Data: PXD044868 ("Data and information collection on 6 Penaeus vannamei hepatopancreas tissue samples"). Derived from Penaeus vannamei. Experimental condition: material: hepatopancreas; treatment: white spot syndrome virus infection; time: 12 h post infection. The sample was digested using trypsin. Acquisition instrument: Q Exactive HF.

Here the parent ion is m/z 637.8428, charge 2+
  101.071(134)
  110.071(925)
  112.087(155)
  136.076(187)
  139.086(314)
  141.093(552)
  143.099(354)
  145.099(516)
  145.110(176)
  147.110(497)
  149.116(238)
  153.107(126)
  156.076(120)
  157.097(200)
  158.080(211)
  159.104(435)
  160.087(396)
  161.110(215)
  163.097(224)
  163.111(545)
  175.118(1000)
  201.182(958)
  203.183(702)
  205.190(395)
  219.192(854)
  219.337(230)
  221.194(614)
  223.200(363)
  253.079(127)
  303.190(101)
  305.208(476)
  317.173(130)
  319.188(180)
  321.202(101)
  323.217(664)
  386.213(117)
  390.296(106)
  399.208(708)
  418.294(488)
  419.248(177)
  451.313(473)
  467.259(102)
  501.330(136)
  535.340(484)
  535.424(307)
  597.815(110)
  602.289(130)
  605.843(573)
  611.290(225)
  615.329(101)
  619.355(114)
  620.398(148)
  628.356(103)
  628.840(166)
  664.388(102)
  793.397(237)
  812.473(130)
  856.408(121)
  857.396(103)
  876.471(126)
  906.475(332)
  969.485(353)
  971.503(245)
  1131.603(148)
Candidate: [iTRAQ8plex]-LM[Oxidation]VPDHSR
Estimated confidence: good, 90%
Formula: C47[13C]7H91N16[15N]O16S
Explained intensity: 25%
Cleavages seen: 4 of 7
Species: Penaeus vannamei
Observed mass: 1273.671 Da
Order not shown by the fragments: M2-V3, P4-D5, H6-S7
Annotated peaks: 110.071 = imm(H); 112.087 = imm(R-NH3); 175.118 = y1; 390.296 = a1; 399.208 = y3; 418.294 = b1; 501.330 = b2-CH4SO; 605.843 = p-CH4SO^2; 611.290 = y5; 628.840 = p-H2O^2; 664.388 = b3; 812.473 = b5-CH4SO; 857.396 = y7; 876.471 = b5